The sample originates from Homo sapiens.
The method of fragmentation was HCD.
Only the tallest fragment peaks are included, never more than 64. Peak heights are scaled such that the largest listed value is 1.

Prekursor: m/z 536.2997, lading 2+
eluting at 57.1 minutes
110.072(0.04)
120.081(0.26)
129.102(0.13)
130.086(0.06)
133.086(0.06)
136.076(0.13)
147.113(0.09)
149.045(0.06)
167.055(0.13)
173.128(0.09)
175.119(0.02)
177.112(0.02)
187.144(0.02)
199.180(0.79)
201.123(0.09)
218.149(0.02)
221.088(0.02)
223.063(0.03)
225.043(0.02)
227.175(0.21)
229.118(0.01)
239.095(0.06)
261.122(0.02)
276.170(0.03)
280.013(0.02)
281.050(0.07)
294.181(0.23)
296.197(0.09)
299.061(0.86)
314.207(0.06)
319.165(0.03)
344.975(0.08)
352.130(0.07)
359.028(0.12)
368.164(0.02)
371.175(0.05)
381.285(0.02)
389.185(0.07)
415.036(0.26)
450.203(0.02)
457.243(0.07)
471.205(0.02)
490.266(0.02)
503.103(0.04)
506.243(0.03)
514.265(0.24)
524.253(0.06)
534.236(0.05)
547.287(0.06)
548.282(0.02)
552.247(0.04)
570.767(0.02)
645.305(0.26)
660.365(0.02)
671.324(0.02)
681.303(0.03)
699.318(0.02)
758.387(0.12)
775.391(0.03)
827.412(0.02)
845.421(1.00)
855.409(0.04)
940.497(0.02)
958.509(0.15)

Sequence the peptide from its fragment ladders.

The precursor m/z of 536.2997 at charge 2+ translates to a neutral mass of 1070.585 Da.

From the C-terminus, the y series, with water plus one proton (19.018) as its origin:
y1 147.113: +128.095 = K
y2 294.181: +147.068 = F
y3 457.243: +163.062 = Y
y4 514.265: +57.022 = G
y5 645.305: +131.040 = M
y6 758.387: +113.082 = L/I
y7 845.421: +87.034 = S
y8 958.509: +113.088 = L/I
Last y -> MH+ (whole peptide): 113.08 = L/I

We read the b series from the N-terminus, starting from a proton (1.007):
b2 227.175: +226.168 = possibly L/I + L/I
b3 314.207: +87.032 = S

Result: LLSLMGYFK, 1070.583 Da (calculated). The mass differences alone cannot distinguish L from I.

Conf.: near certain
Fragment matches: 120.081 [immonium F], 129.102 [y1-18], 130.086 [y1-17], 136.076 [immonium Y], 147.113 [y1], 173.128 [int LS-28], 199.180 [a2], 201.123 [int LS], 227.175 [b2], 276.170 [y2-18], 294.181 [y2], 296.197 [b3-18], 314.207 [b3], 352.130 [int MGY], 389.185 [int SLMG], 457.243 [y3], 514.265 [y4], 645.305 [y5], 758.387 [y6], 827.412 [y7-18], 845.421 [y7], 940.497 [y8-18], 958.509 [y8]